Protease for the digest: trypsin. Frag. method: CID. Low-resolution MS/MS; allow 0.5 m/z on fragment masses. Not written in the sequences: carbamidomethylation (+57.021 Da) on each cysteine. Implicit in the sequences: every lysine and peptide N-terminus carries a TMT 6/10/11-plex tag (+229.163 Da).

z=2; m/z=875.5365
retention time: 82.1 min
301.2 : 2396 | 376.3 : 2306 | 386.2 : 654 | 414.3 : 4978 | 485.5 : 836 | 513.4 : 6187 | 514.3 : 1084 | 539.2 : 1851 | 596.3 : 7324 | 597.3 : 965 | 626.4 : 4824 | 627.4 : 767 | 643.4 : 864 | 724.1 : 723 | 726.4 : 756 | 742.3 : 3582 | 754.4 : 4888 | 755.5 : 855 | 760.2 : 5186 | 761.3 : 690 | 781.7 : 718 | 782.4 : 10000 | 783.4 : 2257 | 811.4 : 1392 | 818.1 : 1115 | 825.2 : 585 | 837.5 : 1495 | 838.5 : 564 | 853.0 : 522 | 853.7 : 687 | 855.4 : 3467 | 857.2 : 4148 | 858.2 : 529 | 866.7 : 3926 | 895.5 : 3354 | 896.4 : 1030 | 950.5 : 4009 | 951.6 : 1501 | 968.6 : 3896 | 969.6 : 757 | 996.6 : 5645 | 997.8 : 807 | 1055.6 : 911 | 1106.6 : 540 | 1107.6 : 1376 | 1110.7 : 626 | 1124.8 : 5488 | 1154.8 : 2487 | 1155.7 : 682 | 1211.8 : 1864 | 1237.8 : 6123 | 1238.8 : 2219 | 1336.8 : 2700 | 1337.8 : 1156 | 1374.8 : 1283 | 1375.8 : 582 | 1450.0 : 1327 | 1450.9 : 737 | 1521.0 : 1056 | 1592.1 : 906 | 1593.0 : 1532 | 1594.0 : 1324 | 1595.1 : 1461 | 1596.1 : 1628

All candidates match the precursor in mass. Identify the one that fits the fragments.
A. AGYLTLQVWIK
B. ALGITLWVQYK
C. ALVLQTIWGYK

C, sequence ALVLQTIWGYK.

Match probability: 99%
What each peak is:
- 782.4: y4
- 596.3: y3
- 513.4: b3
- 1237.8: y8
- 996.6: y6
- 1124.8: y7
- 414.3: b2
- 754.4: b5
- 626.4: b4
- 950.5: b7-H2O
- 866.7: p-H2O^2
- 968.6: b7
- 855.4: b6
- 895.5: y5
- 1336.8: y9
- 1154.8: b8
- 301.2: b1
- 376.3: y1
- 783.4: y4+i
- 1238.8: y8+i
- 1211.8: b9
- 539.2: y2
- 837.5: b6-H2O
- 1107.6: y7-NH3
- 1450.0: y10
- 1374.8: b10
- 1337.8: y9+i
- 514.3: b3+i
- 896.4: y5+i
- 597.3: y3+i
- 755.5: b5+i
- 485.5: a3
- 627.4: b4+i
- 969.6: b7+i
- 726.4: a5
- 1450.9: y10+i
- 1155.7: b8+i
- 386.2: a2
- 1375.8: b10+i
- 1106.6: y7-H2O